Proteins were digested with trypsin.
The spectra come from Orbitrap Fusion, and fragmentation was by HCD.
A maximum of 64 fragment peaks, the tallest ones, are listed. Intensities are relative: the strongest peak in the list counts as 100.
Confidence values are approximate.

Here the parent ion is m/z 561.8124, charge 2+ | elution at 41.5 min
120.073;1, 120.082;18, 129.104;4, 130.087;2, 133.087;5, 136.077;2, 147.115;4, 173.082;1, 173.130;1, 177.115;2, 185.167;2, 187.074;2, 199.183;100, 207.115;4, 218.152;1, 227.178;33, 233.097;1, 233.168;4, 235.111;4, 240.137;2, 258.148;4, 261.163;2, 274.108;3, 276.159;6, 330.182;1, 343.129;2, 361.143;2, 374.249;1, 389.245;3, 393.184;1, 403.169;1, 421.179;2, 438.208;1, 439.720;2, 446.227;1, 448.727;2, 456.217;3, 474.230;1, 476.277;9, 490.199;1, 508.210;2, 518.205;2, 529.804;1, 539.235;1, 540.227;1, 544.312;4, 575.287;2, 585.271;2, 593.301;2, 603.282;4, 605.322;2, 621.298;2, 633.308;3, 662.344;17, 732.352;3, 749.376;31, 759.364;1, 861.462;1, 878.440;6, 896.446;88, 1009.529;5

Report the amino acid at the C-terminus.
Lysine [K].

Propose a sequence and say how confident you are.
LIFSGESIEK [0.99]

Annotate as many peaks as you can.
147.115: y(1)+ +K
276.159: y(2)+ +E
389.245: y(3)+ +I
476.277: y(4)+ +S
605.322: y(5)+ +E
662.344: y(6)+ +G
749.376: y(7)+ +S
896.446: y(8)+ +F
448.727: y(8)++
1009.529: y(9)+ +I
227.178: b(2)+ +LI
374.249: b(3)+ +F
129.104: y(1)-H2O+
130.087: y(1)-NH3+
258.148: y(2)-H2O+
732.352: y(7)-NH3+
878.440: y(8)-H2O+
439.720: y(8)-H2O++
199.183: a(2)+
187.074: int GE
207.115: int FS-CO
233.168: int IF-CO
235.111: int FS
261.163: int IF
274.108: int SGE
361.143: int SGES
421.179: int FSGE
120.082: immonium F

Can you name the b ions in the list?
b2 and b3.

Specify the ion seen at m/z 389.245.
The identity of the m/z 389.245 peak is y(3)+: the last 3 residues (IEK), charge 1+.

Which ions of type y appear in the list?
y1, y2, y3, y4, y5, y6, y7, y8 and y9.

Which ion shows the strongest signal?
That's a(2)+ at m/z 199.183, in other words the first 2 residues (LI), charge 1+, minus CO.